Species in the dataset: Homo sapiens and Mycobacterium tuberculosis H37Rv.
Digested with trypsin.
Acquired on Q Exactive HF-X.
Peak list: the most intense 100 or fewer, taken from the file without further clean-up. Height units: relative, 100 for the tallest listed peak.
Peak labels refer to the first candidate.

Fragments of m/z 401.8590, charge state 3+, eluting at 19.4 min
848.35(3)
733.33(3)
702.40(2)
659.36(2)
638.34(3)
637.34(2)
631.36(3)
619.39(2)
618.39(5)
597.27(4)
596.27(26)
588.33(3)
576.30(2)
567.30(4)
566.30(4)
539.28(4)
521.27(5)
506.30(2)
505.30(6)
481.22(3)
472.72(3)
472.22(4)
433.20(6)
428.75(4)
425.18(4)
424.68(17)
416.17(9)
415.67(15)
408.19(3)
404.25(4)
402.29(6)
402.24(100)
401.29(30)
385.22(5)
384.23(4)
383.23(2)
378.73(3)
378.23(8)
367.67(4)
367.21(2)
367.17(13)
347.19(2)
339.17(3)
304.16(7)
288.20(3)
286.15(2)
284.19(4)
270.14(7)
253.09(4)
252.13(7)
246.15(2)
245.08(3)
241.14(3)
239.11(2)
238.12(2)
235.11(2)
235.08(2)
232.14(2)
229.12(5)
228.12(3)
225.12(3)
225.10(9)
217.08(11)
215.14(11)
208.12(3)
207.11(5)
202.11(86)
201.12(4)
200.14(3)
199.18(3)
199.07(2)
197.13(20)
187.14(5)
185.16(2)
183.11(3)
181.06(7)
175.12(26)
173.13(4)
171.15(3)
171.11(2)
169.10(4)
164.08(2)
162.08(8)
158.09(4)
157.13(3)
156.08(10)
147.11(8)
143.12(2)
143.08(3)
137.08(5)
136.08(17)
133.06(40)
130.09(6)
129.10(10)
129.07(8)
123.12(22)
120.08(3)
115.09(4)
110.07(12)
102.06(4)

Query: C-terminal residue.
It is arginine (R).

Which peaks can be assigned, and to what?
* 175.12 = y1
* 304.16 = y2
* 433.20 = y3
* 596.27 = y4
* 733.33 = y5
* 367.17 = y5++
* 848.35 = y6
* 424.68 = y6++
* 481.22 = y7++
* 158.09 = y1-NH3
* 286.15 = y2-H2O
* 415.67 = y6-H2O++
* 416.17 = y6-NH3++
* 472.22 = y7-H2O++
* 225.12 = b2-H2O
* 102.06 = a1
* 215.14 = a2
* 110.07 = imm. H
* 136.08 = imm. Y
* 367.67 = y5++ M+1
* 425.18 = y6++ M+1
* 472.72 = y7-H2O++ M+1
* 597.27 = y4 M+1

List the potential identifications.
EILDHYEER, confident, 99%

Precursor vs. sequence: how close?
Compared with the calculated m/z (401.8595), the error amounts to -1.3 ppm.